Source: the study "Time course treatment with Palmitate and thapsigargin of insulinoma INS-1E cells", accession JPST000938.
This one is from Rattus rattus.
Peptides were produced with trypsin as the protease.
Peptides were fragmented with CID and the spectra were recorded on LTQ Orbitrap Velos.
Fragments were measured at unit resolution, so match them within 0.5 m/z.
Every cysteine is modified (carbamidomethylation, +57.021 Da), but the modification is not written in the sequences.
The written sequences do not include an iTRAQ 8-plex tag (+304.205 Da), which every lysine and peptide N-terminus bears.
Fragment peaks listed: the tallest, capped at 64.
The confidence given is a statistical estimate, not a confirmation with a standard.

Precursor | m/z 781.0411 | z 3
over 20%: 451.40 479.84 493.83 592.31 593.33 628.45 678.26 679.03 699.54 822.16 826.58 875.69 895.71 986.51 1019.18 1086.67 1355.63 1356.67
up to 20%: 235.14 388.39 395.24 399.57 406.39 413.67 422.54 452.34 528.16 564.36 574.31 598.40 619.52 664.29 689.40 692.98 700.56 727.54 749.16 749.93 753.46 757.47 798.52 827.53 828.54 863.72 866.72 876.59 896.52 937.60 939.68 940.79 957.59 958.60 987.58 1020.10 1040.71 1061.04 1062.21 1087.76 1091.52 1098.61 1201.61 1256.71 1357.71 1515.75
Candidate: TGEPHCPGDEEETFK
Estimated confidence: very strong, 99%
Mods: only the fixed ones
Formula: C86[13C]14H153N25[15N]2O35S
Calculated mass: 2340.1153 Da
Precursor mass error: -5.9 ppm
Matched intensity: 66%
Backbone bonds with an ion: 12 of 14
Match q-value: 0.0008
Protein: Carboxypeptidase D (Cpd, Q9JHW1)
Neutral mass: 2340.101 Da
Residues the ladder does not order: G2-E3, P7-G8
Interpreted peaks: b1+ (406.39), y1+ (451.40), y1+ isotope (452.34), b6++ (493.83), a3+ (564.36), b3-H2O+ (574.31), b3+ (592.31), b3+ isotope (593.33), y2+ (598.40), b9-H2O++ (619.52), b9++ (628.45), y9++ (678.26), b4+ (689.40), b10++ (692.98), y3+ (699.54), y3+ isotope (700.56), b11++ (757.47), a5+ (798.52), b12++ (822.16), b5+ (826.58), b5+ isotope (827.53), y4+ (828.54), y12++ (875.69), y5+ (957.59), b6+ (986.51), b6+ isotope (987.58), y6+ (1086.67), y6+ isotope (1087.76), y7+ (1201.61), y9+ (1355.63), y9+ isotope (1356.67), y10+ (1515.75)